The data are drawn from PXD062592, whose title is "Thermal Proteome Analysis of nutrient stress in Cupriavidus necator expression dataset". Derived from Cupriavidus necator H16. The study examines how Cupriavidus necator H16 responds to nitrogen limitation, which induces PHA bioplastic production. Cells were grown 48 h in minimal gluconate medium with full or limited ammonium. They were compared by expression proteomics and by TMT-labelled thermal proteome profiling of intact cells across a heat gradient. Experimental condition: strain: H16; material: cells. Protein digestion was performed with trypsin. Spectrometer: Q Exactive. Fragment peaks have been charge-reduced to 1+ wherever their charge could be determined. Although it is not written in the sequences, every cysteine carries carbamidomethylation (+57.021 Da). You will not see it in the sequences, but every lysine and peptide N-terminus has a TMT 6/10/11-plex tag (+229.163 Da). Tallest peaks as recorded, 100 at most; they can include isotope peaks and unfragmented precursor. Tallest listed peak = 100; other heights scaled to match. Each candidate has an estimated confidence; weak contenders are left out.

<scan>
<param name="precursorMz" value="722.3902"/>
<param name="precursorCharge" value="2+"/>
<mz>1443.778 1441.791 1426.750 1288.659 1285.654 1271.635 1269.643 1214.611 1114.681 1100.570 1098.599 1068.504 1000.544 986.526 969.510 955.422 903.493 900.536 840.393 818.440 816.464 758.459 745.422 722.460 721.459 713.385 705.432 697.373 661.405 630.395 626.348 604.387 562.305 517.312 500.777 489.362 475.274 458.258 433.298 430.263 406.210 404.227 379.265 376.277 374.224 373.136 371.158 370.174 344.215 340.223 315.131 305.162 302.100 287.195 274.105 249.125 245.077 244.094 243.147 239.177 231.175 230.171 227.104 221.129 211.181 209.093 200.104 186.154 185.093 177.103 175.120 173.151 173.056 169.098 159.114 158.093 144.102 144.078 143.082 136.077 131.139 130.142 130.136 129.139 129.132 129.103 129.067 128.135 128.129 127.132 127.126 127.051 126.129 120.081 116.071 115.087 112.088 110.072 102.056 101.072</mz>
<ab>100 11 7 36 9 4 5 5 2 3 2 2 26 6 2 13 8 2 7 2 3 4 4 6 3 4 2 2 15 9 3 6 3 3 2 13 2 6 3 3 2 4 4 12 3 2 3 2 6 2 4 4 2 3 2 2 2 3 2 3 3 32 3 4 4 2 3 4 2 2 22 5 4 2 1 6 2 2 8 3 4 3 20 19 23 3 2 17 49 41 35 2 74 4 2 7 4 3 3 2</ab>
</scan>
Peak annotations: 126.129 (reporter ion) | 127.126 (reporter ion) | 127.132 (reporter ion) | 128.129 (reporter ion) | 128.135 (reporter ion) | 129.132 (reporter ion) | 129.139 (reporter ion) | 130.136 (reporter ion) | 130.142 (reporter ion) | 131.139 (reporter ion) | 136.077 (imm Y) | 230.171 (intact tag) | 231.175 (intact tag 13C) | 287.195 (b_1) | 374.224 (b_2) | 376.277 (y_1) | 475.274 (b_3) | 489.362 (y_2) | 562.305 (b_4) | 604.387 (y_3) | 713.385 (precursor-H2O++) | 840.393 (b_6) | 955.422 (b_7) | 969.510 (y_6) | 1068.504 (b_8) | 1443.778 (precursor)
Likeliest peptide: GSTSYDDLK, probability 0.90
Molecular formula: C57[13C]8H104N12[15N]2O22 | Monoisotopic mass: 1442.7659 Da | Precursor mass error: -0.0 ppm | Intensity explained: 58% | From protein: 3-Hydroxyacyl-CoA dehydrogenase (paaH1, Q0KEY8)